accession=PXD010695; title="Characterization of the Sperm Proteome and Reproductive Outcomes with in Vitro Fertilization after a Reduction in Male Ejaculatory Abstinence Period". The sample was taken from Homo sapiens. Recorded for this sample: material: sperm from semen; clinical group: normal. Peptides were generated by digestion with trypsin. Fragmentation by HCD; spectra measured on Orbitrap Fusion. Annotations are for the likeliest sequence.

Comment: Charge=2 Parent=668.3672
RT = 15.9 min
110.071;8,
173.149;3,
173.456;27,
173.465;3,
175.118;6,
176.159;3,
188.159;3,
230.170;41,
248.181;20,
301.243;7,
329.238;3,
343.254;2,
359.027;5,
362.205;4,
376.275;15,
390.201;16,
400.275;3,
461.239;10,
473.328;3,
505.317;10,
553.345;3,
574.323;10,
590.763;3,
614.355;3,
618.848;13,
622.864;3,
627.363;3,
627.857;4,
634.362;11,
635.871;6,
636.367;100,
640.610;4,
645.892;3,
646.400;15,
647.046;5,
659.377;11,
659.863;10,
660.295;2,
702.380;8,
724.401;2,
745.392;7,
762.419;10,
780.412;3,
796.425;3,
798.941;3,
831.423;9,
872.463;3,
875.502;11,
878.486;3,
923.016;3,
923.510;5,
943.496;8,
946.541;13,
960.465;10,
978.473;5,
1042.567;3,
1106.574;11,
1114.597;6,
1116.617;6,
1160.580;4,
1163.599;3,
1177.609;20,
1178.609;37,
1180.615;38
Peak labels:
y1	376.275
y2	505.317
y3	634.362
y4	762.419
y5	875.502
y6	946.541
b1	390.201
b2	461.239
b3	574.323
b4	702.380
b5	831.423
b6	960.465
y4-17	745.392
a1	362.205
p-17^2	659.863
cleaved tag	230.170
Best hit: [TMT6plex]-C[Carbamidomethyl]ALQEEK[TMT6plex]
Posterior probability: 0.90
Precursor error: -5.3 ppm; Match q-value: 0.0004; Order not fixed by the main ion series: none